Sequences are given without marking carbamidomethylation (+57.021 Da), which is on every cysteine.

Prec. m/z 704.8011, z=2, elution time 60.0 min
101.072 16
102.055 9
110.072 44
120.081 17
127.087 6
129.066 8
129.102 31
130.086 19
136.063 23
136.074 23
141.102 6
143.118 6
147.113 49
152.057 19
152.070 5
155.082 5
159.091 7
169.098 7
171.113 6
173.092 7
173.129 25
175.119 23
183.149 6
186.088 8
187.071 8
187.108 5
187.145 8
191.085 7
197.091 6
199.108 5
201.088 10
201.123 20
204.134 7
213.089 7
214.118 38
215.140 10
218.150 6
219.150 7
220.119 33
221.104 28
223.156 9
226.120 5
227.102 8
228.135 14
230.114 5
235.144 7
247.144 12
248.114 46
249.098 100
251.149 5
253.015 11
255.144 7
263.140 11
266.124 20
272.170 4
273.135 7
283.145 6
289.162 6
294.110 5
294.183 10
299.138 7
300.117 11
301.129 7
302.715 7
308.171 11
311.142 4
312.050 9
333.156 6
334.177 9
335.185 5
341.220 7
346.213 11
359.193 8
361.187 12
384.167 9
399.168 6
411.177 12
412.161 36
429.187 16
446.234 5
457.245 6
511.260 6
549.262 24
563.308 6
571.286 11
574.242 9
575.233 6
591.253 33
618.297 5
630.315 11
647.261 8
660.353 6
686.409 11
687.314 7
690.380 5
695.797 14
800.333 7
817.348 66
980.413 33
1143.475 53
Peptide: QHYYPEWRDD (0.90)
Elemental formula: C64H81N17O20
Calculated mass: 1407.5844 Da
Mass error: +2.3 ppm
Explained intensity: 39%
Bond coverage: 4 of 9
Species: Caenorhabditis elegans
Peak labels:
591.253	y4
817.348	y6
980.413	y7
1143.475	y8
266.124	b2
429.187	b3
248.114	b2-H2O
249.098	b2-NH3
411.177	b3-H2O
412.161	b3-NH3
574.242	b4-H2O
800.333	b6-H2O
101.072	a1
695.797	precursor-H2O^2
102.055	Imm-E
110.072	Imm-H
136.074	Imm-Y
159.091	Imm-W

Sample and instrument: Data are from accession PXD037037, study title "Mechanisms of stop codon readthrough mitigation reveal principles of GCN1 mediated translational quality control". Organisms in this study: Caenorhabditis elegans and Homo sapiens. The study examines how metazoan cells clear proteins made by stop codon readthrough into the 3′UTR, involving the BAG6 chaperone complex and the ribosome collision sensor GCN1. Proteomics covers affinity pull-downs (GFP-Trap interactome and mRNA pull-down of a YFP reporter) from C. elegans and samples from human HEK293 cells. Protein digestion was performed with trypsin. Data were collected with HCD fragmentation on Q Exactive HF.